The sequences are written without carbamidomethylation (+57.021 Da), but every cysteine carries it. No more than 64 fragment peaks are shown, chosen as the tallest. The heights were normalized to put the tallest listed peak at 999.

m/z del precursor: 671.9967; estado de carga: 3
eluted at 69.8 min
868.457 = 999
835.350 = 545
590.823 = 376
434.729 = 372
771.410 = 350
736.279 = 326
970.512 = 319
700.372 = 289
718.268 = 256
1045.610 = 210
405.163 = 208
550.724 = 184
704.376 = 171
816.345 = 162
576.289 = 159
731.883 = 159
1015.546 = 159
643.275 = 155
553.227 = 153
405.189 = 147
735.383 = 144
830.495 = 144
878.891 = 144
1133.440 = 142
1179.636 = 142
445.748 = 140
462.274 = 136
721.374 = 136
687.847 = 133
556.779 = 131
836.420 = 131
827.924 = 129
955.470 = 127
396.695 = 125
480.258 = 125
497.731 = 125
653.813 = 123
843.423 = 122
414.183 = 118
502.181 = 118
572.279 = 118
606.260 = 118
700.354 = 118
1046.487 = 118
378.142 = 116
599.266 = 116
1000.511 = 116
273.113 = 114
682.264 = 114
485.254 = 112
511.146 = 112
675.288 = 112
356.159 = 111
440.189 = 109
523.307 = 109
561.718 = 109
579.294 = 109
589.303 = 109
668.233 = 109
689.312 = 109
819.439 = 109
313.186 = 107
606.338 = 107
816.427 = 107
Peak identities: y6+ at 700.37 | y7+ at 771.41 | y8+ at 868.46 | y8++ at 434.73 | y9++ at 485.25 | y11+ at 1179.64 | b7+ at 736.28 | b8+ at 835.35 | y14-H2O++ at 731.88 | b7-H2O+ at 718.27 | int. TTSD at 405.16
Call: MAQ(+0.98)TTSDVPITPAGVYSFK (prob. 0.65)

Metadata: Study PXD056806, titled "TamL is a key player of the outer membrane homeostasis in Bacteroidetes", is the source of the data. Source organism: Flavobacterium johnsoniae. Sample conditions: medium: CYE medium. Protease for the digest: trypsin. Analysis was carried out on timsTOF Pro.